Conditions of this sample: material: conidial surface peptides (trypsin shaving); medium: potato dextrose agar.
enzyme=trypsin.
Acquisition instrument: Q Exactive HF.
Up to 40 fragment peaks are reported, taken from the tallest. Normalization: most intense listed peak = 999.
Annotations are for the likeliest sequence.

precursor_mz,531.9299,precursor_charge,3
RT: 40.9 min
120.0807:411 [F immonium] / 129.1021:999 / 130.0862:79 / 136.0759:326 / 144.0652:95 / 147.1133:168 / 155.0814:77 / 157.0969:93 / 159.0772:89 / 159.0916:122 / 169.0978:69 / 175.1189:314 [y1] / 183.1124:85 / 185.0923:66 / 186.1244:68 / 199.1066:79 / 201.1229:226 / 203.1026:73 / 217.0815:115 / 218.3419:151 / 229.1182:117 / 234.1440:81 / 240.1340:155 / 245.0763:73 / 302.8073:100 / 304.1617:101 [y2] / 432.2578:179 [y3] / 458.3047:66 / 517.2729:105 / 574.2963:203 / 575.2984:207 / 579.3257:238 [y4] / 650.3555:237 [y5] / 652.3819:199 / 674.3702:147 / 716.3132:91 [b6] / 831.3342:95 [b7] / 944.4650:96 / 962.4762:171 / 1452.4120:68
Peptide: KDLDEDDLAFKER
Reliability: 99%
Next best: none in contention
Modifications: none
Calculated monoisotopic mass: 1592.7682 Da
Precursor error: -0.2 ppm
Matched intensity: 26%
Backbone bonds with an ion: 7 of 12
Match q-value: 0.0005